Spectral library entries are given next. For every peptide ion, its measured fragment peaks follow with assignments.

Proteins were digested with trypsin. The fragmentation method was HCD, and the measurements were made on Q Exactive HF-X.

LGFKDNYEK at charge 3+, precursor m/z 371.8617
102.0566[5] = imm. E
110.0729[5]
115.0883[6]
120.0825[13] = imm. F
129.1040[36] = y1-H2O
130.0880[8] = y1-NH3
147.1147[19] = y1
159.0936[5]
170.0622[6]
175.1213[9]
177.1045[17]
198.1263[13]
226.1215[100]
237.1379[6]
240.1375[5]
241.1384[10]
244.1321[8]
257.1638[8]
258.1627[19]
259.1112[6]
261.1591[12]
273.1228[8]
275.1748[19]
288.2068[7]
299.2237[5]
336.2072[4]
337.1913[17]
345.2287[9]
354.2187[9]
390.1880[5] = y6-NH3++
398.7007[8] = y6++
419.7354[11]
457.2825[28]
469.2710[8]
472.2367[4] = y7++
500.7465[18] = y8++
516.3206[6]
668.2969[13] = y5
701.4030[9]
796.3953[11] = y6
Confidence: 0.99

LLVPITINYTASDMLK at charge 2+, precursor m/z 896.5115
136.0775[5] = imm. Y
147.1145[7] = y1
183.1514[41] = PI-CO internal
197.1311[4] = VP internal
199.1829[39] = a2
211.1467[23] = PI internal
227.1781[100] = b2
249.1627[3]
260.1988[4] = y2
294.1847[9] = PIT-H2O internal
300.9192[4]
312.1953[21] = PIT internal
326.2482[8] = b3
391.2434[4] = y3
407.2701[6]
425.2809[6] = PITI internal
444.2964[4]
539.3256[4] = PITIN internal
593.3029[6] = y5
664.3406[7] = y6
724.8840[9] = y13-H2O++
733.8900[54] = y13++
765.3899[15] = y7
783.4282[11] = y14++
823.5152[4]
928.4548[12] = y8
937.5557[4]
1042.4991[31] = y9
1076.5387[5]
1084.6128[7]
1085.6161[12]
1155.5902[18] = y10
1164.6971[4]
1175.6378[7]
1226.6910[4]
1227.6919[8]
1256.6334[42] = y11
1369.7158[6] = y12
1466.7728[54] = y13
1468.7440[5]
Confidence: 0.99

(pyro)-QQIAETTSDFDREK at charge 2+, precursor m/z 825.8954
129.1040[5] = y1-H2O
147.1147[9] = y1
185.1312[5] = IA internal
201.0899[17] = AE internal
201.1253[7]
229.1211[9]
240.1009[27] = b2
300.9257[5]
302.1385[6] = AET internal
314.1749[13] = IAE internal
325.1912[36] = a3
347.1283[8]
353.1862[100] = b3
424.2244[63] = b4
432.2616[21] = y3
547.2900[6] = y4
549.7631[12] = y9++
553.2690[15] = b5
590.9521[10]
591.2864[8]
605.2792[6] = y10-H2O++
614.2852[14] = y10++
636.3095[6] = b6-H2O
649.8044[31] = y11++
654.3185[10] = b6
694.3606[29] = y5
706.3486[15] = y12++
737.3531[8] = b7-H2O
807.8829[7]
809.3885[14] = y6
816.8900[23] = p-H2O++
885.9241[17]
896.4224[30] = y7
997.4698[43] = y8
1080.5059[7] = y9-H2O
1098.5197[67] = y9
1209.5562[9] = y10-H2O
1227.5640[36] = y10
1298.6030[24] = y11
1504.6614[5] = b13
Confidence: 0.99

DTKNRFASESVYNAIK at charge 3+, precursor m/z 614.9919
110.0732[4]
120.0825[100] = imm. F
129.1041[4] = y1-H2O
130.0881[4] = y1-NH3
136.0774[5] = imm. Y
147.1147[10] = y1
187.1467[4]
189.0896[9] = a2
191.1203[76] = FA-CO internal
199.0736[3] = b2-H2O
217.0847[14] = b2
219.1156[57] = FA internal
246.1596[9]
260.2003[6] = y2
288.1399[6] = FAS-H2O internal
306.1488[11] = FAS internal
312.1345[4]
317.2210[4]
331.2372[6] = y3
349.1539[4] = YNA internal
355.2378[6]
383.1720[4]
417.1816[5]
430.3065[5]
445.2816[9] = y4
496.7622[13] = y9-H2O++
528.7900[9]
532.2787[4] = y10-H2O++
605.8171[5] = y11-H2O++
608.3482[24] = y5
647.3416[3]
707.4174[12] = y6
794.4504[41] = y7
848.4730[8]
919.5121[8]
923.4940[16] = y8
992.5200[4] = y9-H2O
993.5020[3] = y9-NH3
1010.5273[73] = y9
1081.5663[16] = y10
Confidence: 0.99

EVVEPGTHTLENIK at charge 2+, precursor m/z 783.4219
102.0565[6] = a1
129.1042[11] = y1-H2O
130.0882[5] = y1-NH3
147.1147[17] = y1
183.1151[5]
201.1259[42] = a2
210.0280[8]
211.1101[8] = b2-H2O
229.1212[86] = b2
282.1847[7]
310.1801[27] = b3-H2O
314.1861[7]
328.1908[34] = b3
333.1810[10]
358.1657[5]
374.2450[6] = y3
429.2398[6] = a4
449.2126[6]
457.2349[15] = b4
546.3028[12] = y10-H2O++
555.3079[98] = y10++
597.2847[5]
610.8246[30] = y11-H2O++
616.3752[5] = y5
619.8307[8] = y11++
669.3655[15] = y12++
717.4232[8] = y6
765.3691[6]
766.3338[10]
774.4167[26] = p-H2O++
850.4113[6]
854.4862[9] = y7
963.4999[9]
1012.5592[7] = y9
1091.5978[7] = y10-H2O
1092.5801[6] = y10-NH3
1109.6086[100] = y10
1220.6410[5] = y11-H2O
1238.6571[13] = y11
1337.7258[9] = y12
Confidence: 0.99